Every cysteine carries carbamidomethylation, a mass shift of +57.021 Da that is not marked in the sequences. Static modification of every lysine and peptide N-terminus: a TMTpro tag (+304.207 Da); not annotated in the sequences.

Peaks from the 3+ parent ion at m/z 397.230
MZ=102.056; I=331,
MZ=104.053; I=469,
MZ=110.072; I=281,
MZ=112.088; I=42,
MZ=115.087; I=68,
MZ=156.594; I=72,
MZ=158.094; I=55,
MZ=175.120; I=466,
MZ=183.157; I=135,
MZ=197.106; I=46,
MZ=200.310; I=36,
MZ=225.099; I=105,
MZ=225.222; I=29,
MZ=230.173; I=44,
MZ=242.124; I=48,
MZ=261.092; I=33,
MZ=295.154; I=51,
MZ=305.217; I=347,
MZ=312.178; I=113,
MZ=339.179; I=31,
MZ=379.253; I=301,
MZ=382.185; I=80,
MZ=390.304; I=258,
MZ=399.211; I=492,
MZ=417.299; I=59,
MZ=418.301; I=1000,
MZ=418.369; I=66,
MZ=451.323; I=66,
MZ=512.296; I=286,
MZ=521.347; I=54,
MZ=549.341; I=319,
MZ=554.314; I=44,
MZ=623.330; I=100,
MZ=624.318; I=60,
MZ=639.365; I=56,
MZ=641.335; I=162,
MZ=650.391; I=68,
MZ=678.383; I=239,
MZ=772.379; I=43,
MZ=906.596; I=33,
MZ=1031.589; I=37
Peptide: LMELSHR, probability 0.99
PTMs: only the fixed ones; Formula: C45[13C]7H89N13[15N]2O14S; Share of listed intensity explained: 84%; Bond coverage: 6 of 6; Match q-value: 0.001; Protein: Nuclear pore complex protein Nup54 (Nup54, Q8BTS4); Residues: 382-388; Stretches of unproven order: none
Explained peaks:
175.120,y1 +R
312.178,y2 +H
156.594,y2 2+
399.211,y3 +S
512.296,y4 +L
641.335,y5 +E
772.379,y6 +M
418.301,b1 +L
549.341,b2 +M
678.383,b3 +E
158.094,y1-NH3
295.154,y2-NH3
382.185,y3-NH3
623.330,y5-H2O
624.318,y5-NH3
390.304,a1
521.347,a2
650.391,a3
197.106,SH-CO internal
225.099,SH internal
261.092,ME internal
102.056,Imm-E
104.053,Imm-M
110.072,Imm-H
112.088,Imm-R-NH3
305.217,intact tag

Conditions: The biological source of the sample is Mus musculus. Sample details: material: medial prefrontal cortex. Cleaved with trypsin. Instrument | Orbitrap Fusion Lumos.